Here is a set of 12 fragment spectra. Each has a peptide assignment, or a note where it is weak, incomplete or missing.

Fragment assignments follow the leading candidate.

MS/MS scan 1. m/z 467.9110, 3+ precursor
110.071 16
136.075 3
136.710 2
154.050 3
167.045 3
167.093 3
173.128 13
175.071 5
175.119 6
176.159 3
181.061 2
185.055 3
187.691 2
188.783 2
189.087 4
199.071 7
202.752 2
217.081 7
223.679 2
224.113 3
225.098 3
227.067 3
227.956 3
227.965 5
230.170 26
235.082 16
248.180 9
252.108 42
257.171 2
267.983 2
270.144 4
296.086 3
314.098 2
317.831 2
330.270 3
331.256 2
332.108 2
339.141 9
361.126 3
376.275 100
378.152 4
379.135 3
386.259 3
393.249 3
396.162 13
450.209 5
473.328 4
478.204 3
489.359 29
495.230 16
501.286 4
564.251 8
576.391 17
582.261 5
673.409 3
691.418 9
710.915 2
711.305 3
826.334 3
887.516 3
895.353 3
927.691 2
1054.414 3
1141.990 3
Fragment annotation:
376.28: y1 +K(tmt)
489.36: y2 +L
576.39: y3 +S
691.42: y4 +D
252.11: b2 +NH
339.14: b3 +S
396.16: b4 +G
495.23: b5 +V
582.26: b6 +S
711.31: b7 +E
826.33: b8 +D
673.41: y4-H2O
235.08: b2-NH3
378.15: b4-H2O
379.14: b4-NH3
478.20: b5-NH3
564.25: b6-H2O
895.35: b9-H2O
224.11: a2
189.09: int(SE-CO)
199.07: int(SE-H2O)
217.08: int(SE)
225.10: int(HS)
314.10: int(SED-H2O)
332.11: int(SED)
110.07: immonium H
230.17: tag ion
Call: NHSGVSEDSLK(tmt)
Chance of being right: 99%
Modified residues: a TMT 6/10/11-plex tag on K11

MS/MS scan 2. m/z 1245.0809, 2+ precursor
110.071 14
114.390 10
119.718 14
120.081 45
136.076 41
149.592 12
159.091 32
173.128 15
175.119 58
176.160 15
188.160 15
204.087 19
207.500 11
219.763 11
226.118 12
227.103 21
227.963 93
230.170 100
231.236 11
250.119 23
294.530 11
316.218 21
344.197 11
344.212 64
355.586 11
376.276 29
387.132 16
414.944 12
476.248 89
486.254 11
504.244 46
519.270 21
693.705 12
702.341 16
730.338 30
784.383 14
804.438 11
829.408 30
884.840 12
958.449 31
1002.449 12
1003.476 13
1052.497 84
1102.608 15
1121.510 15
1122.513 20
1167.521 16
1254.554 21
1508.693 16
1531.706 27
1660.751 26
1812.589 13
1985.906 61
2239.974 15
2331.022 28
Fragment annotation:
175.12: y1 +R
519.27: y4 +C(cam)LA
1052.50: y8
1167.52: y9 +D
1254.55: y10 +S
344.21: b1 +(tmt)-N
504.24: b2 +C(cam)
730.34: b4 +PE
829.41: b5 +V
958.45: b6 +E
1121.51: b7 +Y
316.22: a1
476.25: a2
702.34: a4
227.10: int(PE)
387.13: int(C(cam)PE)
120.08: immonium F
136.08: immonium Y
159.09: immonium W
230.17: tag ion
1122.51: b7+i
Call: (tmt)-NC(cam)PEVEYLSDAFWEC(cam)LAR as its M+1 isotope
Chance of being right: 99%
Modified residues: a TMT 6/10/11-plex tag on the N-terminus, carbamidomethylation on C2 and carbamidomethylation on C15

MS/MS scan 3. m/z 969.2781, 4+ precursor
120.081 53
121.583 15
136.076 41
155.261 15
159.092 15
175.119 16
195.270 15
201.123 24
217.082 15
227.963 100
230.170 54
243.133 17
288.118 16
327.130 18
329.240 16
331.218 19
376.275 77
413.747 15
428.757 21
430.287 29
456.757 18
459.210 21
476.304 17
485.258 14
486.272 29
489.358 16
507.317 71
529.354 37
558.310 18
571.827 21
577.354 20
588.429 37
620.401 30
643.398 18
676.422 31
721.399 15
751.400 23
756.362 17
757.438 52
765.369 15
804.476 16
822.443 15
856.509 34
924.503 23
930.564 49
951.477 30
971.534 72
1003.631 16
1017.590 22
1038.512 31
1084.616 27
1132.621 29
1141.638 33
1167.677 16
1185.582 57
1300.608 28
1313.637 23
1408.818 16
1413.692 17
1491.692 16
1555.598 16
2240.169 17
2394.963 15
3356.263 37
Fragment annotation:
376.28: y1 +K(tmt)
507.32: y2 +M
620.40: y3 +I
930.56: y6 +PNV
1017.59: y7 +S
1132.62: y8 +D
331.22: b1 +(tmt)-T
430.29: b2 +V
529.35: b3 +V
643.40: b4 +N
757.44: b5 +N
856.51: b6 +V
971.53: b7 +D
1084.62: b8 +L
1141.64: b9 +G
288.12: int(TGE)
459.21: int(EIES)
485.26: int(EEII)
230.17: tag ion
Call: (tmt)-TVVNNVDLGVTGEIESTLSEEIIVDSPNVIMK(tmt) as its M+1 isotope
Chance of being right: 90%
Modified residues: a TMT 6/10/11-plex tag on the N-terminus and a TMT 6/10/11-plex tag on K32

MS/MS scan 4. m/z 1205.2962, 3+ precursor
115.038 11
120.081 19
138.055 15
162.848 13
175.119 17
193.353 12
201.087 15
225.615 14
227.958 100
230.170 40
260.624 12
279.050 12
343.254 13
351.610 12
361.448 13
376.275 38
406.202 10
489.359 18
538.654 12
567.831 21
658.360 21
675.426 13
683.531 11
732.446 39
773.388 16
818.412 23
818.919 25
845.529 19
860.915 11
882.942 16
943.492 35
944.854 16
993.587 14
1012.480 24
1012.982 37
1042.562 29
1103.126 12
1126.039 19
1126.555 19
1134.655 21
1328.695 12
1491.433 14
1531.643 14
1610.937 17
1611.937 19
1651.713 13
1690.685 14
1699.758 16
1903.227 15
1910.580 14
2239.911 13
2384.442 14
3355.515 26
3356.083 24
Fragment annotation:
376.28: y1 +K(tmt)
489.36: y2 +I
675.43: y4 +GE
732.45: y5 +G
845.53: y6 +L
1134.66: b6
567.83: b6^2
818.41: b10^2
882.94: b11^2 +E
120.08: immonium F
230.17: tag ion
818.92: b10^2+i
Call: (tmt)-FK(tmt)EGVDEEQDEEELNFLQELGGEIK(tmt) as its M+2 isotope
Chance of being right: 75%
Other candidates: (tmt)-FK(tmt)EGVDEEQDEEELN(deam)FLQELGGEIK(tmt) as its M+1 isotope [10%]
Deamidation and a 13C precursor both add about 1 Da.

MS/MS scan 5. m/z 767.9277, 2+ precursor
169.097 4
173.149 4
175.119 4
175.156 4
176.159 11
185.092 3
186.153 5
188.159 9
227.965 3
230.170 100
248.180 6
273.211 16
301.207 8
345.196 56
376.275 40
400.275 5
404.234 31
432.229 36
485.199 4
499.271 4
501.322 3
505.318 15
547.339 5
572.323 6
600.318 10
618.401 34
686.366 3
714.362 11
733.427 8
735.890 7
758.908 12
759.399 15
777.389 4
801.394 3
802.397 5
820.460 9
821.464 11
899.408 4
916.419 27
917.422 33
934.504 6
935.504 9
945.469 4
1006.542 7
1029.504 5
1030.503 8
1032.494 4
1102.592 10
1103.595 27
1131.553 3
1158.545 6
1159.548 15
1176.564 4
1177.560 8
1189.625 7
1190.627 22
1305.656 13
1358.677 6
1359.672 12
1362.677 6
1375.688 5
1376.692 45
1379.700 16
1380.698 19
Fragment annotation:
376.28: y1 +K(tmt)
547.34: y3 +NG
777.39: y5 +DD
301.21: b1 +(tmt)-A
400.28: b2 +V
501.32: b3 +T
273.21: a1
230.17: tag ion
Call: (tmt)-AVTASVDDNGK(tmt)
Chance of being right: 45%
Other candidates: (tmt)-PSHYSDIEK(tmt) as its M+1 isotope [10%]; other [45%]
Another sequence also explains some of the peaks.

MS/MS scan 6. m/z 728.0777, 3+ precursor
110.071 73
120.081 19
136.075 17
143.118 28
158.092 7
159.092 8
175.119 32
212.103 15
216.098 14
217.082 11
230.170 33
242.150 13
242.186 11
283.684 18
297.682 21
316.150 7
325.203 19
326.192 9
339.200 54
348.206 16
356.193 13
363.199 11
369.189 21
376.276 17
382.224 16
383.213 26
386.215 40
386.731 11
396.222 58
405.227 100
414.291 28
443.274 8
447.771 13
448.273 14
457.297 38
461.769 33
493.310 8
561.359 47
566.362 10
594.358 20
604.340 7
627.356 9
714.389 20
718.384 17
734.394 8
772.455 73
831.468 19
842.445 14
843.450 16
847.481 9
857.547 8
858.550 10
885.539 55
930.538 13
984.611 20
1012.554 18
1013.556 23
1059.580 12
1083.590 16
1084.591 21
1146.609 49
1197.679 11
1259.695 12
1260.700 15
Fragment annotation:
175.12: y1 +R
363.20: y3 +ST
604.34: y5 +QL
718.38: y6 +N
831.47: y7 +L
930.54: y8 +V
1059.58: y9 +E
1146.61: y10 +S
1259.70: y11 +I
457.30: b2 +(tmt)-LN
594.36: b3 +H
297.68: b3^2
348.21: b4^2 +T
405.23: b5^2 +N
461.77: b6^2 +L
158.09: y1-NH3
339.20: b4-H2O^2
396.22: b5-H2O^2
566.36: a3
216.10: int(TN)
217.08: int(SE)
242.15: int(QL)
316.15: int(SEV)
356.19: int(LNQ)
110.07: immonium H
230.17: tag ion
1260.70: y11+i
Call: (tmt)-LNHTNLISEVLNQLSTR as its M+1 isotope
Chance of being right: 99%
Modified residues: a TMT 6/10/11-plex tag on the N-terminus

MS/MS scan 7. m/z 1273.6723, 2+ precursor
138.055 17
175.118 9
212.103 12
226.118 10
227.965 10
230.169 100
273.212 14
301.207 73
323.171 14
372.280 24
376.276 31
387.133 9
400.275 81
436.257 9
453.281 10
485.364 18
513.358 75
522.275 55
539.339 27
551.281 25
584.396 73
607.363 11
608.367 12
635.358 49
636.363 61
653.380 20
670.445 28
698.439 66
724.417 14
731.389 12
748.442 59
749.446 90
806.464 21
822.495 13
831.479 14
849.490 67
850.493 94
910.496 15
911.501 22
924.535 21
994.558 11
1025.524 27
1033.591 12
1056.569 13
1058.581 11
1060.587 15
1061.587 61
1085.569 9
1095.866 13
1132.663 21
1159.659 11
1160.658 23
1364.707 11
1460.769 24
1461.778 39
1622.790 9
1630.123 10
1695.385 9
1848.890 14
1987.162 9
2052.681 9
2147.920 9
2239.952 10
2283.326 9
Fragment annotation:
376.28: y1 +K(tmt)
539.34: y2 +Y
653.38: y3 +N
724.42: y4 +A
910.50: y5 +W
1025.52: y6 +D
1460.77: y10
301.21: b1 +(tmt)-A
400.28: b2 +V
513.36: b3 +L
584.40: b4 +A
698.44: b5 +N
924.54: b7 +PE
273.21: a1
372.28: a2
485.36: a3
670.45: a5
323.17: int(PPQ)
387.13: int(PEC(cam))
436.26: int(PPQI)
551.28: int(PPQID)
230.17: tag ion
911.50: y5+i
1461.78: y10+i
Call: (tmt)-AVLANPEC(cam)PPQIDWANYK(tmt) as its M+2 isotope
Chance of being right: 98%
Modified residues: a TMT 6/10/11-plex tag on the N-terminus, carbamidomethylation on C8 and a TMT 6/10/11-plex tag on K18

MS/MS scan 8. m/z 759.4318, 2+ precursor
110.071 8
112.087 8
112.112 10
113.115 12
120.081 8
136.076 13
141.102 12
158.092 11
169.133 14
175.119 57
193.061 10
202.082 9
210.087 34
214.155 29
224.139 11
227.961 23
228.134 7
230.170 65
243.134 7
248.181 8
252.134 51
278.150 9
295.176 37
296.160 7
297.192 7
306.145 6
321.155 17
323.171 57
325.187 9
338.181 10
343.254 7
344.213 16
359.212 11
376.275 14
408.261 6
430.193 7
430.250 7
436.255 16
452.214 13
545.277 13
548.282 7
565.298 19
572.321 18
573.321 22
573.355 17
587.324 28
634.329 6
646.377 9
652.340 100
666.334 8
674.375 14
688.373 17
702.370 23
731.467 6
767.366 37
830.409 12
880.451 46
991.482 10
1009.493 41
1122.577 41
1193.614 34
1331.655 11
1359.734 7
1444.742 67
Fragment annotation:
376.28: y1 +K(tmt)
359.21: b1 +(tmt)-Q(deam)
430.25: b2 +A
545.28: b3 +D
830.41: b6 +IGD
230.17: tag ion
Call: (tmt)-Q(deam)ADIGDLAQK(tmt)
Chance of being right: 40%
Other candidates: other [60%]

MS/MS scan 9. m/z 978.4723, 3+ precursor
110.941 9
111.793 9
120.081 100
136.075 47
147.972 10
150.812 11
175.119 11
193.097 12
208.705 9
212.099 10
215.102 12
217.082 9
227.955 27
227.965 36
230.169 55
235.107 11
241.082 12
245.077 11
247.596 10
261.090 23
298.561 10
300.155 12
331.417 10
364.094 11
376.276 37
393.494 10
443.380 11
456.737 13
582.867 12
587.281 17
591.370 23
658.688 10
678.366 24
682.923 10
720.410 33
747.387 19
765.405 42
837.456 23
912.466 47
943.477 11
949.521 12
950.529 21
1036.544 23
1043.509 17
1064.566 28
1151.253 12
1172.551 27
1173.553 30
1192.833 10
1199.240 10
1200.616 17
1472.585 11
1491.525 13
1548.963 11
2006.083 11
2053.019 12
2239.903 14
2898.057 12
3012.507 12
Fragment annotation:
376.28: y1 +K(tmt)
591.37: y3 +SQ
720.41: y4 +E
949.52: y6 +TQ
1036.54: y7 +S
678.37: b4
765.41: b5 +S
912.47: b6 +F
1043.51: b7 +M
1172.55: b8 +E
747.39: b5-H2O
215.10: int(VD)
217.08: int(ES)
235.11: int(SF)
245.08: int(DE)
261.09: int(ME)
300.16: int(EAV)
120.08: immonium F
136.08: immonium Y
230.17: tag ion
950.53: y6+i
1173.55: b8+i
Call: (tmt)-ATFESFMEAVDEFYSTQESQK(tmt) as its M+1 isotope
Chance of being right: 99%
Modified residues: a TMT 6/10/11-plex tag on the N-terminus and a TMT 6/10/11-plex tag on K21

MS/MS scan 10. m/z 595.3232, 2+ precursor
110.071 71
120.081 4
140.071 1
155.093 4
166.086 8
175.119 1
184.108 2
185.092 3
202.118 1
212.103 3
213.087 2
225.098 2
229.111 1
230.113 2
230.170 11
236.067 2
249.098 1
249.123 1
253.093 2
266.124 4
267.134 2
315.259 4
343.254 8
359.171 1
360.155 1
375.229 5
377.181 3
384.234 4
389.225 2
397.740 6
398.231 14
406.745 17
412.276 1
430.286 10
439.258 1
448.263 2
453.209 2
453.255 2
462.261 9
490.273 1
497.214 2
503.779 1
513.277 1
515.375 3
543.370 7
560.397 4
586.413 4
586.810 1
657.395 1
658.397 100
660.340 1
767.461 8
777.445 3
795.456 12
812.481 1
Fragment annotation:
166.09: y1 +F
267.13: y2 +T
343.25: b1 +(tmt)-I
430.29: b2 +S
543.37: b3 +L
658.40: b4 +D
795.46: b5 +H
398.23: b5^2
462.26: b6^2 +Q
249.12: y2-H2O
377.18: y3-H2O
412.28: b2-H2O
777.45: b5-H2O
389.23: b5-H2O^2
453.26: b6-H2O^2
503.78: b7-H2O^2
315.26: a1
515.38: a3
767.46: a5
586.81: precursor-NH3^2
202.12: int(QT-CO)
212.10: int(QT-H2O)
225.10: int(DH-CO)
230.11: int(QT)
253.09: int(DH)
266.12: int(HQ)
453.21: int(SLDH)
110.07: immonium H
120.08: immonium F
230.17: tag ion
Call: (tmt)-ISLDHQTF
Chance of being right: 99%
Modified residues: a TMT 6/10/11-plex tag on the N-terminus | Peptide ends: one end was not made by the enzyme

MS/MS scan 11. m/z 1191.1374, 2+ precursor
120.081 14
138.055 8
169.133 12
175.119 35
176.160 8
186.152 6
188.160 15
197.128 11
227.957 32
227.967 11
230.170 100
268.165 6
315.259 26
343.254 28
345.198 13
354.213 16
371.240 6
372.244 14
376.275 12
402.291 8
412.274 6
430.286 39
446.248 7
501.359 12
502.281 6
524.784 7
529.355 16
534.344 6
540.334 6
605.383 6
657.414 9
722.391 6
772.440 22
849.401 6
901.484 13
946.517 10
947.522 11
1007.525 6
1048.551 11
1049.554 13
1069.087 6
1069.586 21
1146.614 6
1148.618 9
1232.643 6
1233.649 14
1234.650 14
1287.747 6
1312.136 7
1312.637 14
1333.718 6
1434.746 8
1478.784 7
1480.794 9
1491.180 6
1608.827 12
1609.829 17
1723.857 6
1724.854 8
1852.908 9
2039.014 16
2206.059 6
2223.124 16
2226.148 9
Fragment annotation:
175.12: y1 +R
371.24: y3 +PV
502.28: y4 +M
946.52: y8
1232.64: y11 +SQA
1478.78: y13 +FV
343.25: b1 +(tmt)-I
430.29: b2 +S
529.36: b3 +V
657.41: b4 +Q
772.44: b5 +D
901.48: b6 +E
1048.55: b7 +F
1234.65: b9 +VS
354.21: y3-NH3
412.27: b2-H2O
315.26: a1
402.29: a2
501.36: a3
268.17: int(APV)
120.08: immonium F
230.17: tag ion
947.52: y8+i
1049.55: b7+i
1233.65: y11+i
Call: (tmt)-ISVQDEFVSQAPVFTMPVR as its M+2 isotope
Chance of being right: 98%
Modified residues: a TMT 6/10/11-plex tag on the N-terminus

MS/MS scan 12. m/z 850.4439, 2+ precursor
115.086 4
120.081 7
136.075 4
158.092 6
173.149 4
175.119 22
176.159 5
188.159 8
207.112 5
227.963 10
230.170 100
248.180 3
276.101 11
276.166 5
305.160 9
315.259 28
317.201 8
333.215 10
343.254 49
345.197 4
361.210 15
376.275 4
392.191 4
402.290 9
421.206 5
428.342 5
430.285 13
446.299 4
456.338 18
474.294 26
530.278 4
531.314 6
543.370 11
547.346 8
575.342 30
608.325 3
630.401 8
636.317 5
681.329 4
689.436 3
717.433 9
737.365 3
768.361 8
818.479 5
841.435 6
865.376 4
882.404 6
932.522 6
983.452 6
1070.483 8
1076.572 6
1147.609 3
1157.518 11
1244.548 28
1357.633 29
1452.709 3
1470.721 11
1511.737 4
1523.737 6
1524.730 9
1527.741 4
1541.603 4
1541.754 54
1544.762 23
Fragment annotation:
175.12: y1 +R
681.33: y7
768.36: y8 +S
882.40: y9 +N
983.45: y10 +T
1070.48: y11 +S
1157.52: y12 +S
1244.55: y13 +S
1357.63: y14 +L
343.25: b1 +(tmt)-L
456.34: b2 +L
543.37: b3 +S
630.40: b4 +S
717.43: b5 +S
818.48: b6 +T
932.52: b7 +N
1076.57: b9 +SG
1147.61: b10 +A
158.09: y1-NH3
305.16: y2-NH3
392.19: y3-NH3
865.38: y9-NH3
315.26: a1
428.34: a2
689.44: a5
841.44: precursor-H2O^2
120.08: immonium F
230.17: tag ion
Call: (tmt)-LLSSSTNSGAGSSFR
Chance of being right: 99%
Modified residues: a TMT 6/10/11-plex tag on the N-terminus | Peptide ends: one end was not made by the enzyme

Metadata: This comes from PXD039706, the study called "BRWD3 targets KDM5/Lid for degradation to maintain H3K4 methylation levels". The analysed material came from Drosophila melanogaster. The sample: material: embryos; time: 18-24 h after egg laying; extract: anti-HA immunoprecipitation; mixed conditions: BRWD3-HA IP and Oregon-R control IP, 3 replicates each. The protease here was trypsin. The instrument in this experiment was Orbitrap Fusion; ions were fragmented by HCD.